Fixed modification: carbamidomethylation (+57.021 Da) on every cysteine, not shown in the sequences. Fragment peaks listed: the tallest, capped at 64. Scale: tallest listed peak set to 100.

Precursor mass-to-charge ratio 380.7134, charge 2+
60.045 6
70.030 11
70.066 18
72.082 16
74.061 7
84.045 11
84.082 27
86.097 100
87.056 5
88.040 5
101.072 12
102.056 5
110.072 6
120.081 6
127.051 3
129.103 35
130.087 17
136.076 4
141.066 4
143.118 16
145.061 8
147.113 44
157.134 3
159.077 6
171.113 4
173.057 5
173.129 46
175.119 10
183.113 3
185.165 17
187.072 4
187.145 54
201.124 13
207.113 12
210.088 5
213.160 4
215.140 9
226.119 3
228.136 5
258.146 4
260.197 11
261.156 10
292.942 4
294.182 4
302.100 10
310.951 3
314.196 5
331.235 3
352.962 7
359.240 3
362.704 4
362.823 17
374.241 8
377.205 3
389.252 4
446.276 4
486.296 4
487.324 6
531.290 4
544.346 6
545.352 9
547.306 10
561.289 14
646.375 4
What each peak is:
ion	m/z
y1+ +K	147.113
y2+ +I	260.197
y3+ +N	374.241
y4+ +L	487.324
b2+ +N(deam)G	173.057
y1-H2O+	129.103
y1-NH3+	130.087
y6-H2O++	314.196
a1+	88.040
a2+	145.061
immonium T	74.061
immonium K-NH3	84.082
immonium L/I	86.097
immonium N	87.056
Likeliest peptide: N(deam)GTLNIK, highly likely, 85%
Mods: deamidation on N1
Mass error: -0.6 ppm
Cleavages seen: 5 of 6
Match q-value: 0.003
Precursor neutral mass: 759.412 Da
Stretches of unproven order: N1-G2

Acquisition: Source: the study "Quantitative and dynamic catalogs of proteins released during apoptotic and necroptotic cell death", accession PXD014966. The sample derives from Homo sapiens. Sample conditions: time: 3 h; method: label-free. The digesting enzyme was trypsin. Fragmentation type: HCD.